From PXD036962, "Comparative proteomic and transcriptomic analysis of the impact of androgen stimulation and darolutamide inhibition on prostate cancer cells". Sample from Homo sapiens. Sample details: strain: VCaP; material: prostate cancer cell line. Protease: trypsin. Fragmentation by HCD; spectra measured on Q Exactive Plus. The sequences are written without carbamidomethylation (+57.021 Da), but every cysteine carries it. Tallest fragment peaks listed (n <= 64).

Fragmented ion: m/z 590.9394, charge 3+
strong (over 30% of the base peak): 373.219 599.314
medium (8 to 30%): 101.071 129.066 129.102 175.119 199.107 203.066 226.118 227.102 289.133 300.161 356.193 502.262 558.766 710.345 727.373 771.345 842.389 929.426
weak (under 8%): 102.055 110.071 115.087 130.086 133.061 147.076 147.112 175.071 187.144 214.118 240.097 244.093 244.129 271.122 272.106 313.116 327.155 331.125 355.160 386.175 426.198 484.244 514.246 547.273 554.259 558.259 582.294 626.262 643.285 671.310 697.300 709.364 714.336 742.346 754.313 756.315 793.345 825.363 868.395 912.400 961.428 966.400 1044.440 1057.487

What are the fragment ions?
175.119,y1 +R
373.219,y3 +PT
502.262,y4 +E
599.314,y5 +P
300.161,y5^2+
727.373,y6 +Q
1057.487,y10
289.133,b2 +KC
514.246,b4 +PQ
643.285,b5 +E
771.345,b7 +AG
386.175,b7^2+
842.389,b8 +A
1044.440,b10 +SD
356.193,y3-NH3
582.294,y5-NH3
709.364,y6-H2O
710.345,y6-NH3
271.122,b2-H2O
272.106,b2-NH3
626.262,b5-NH3
697.300,b6-NH3
754.313,b7-NH3
825.363,b8-NH3
129.066,int(AG)
175.071,int(SD-CO)
199.107,int(PT)
203.066,int(SD)
226.118,int(PQ)
227.102,int(PE)
244.093,int(DQ)
313.116,int(SDQ-H2O)
331.125,int(SDQ)
355.160,int(PQE)
426.198,int(PQEA)
554.259,int(PQEAGA)
101.071,imm(Q)
102.055,imm(E)

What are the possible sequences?
- KCPQEAGASDQPEPTR [99%]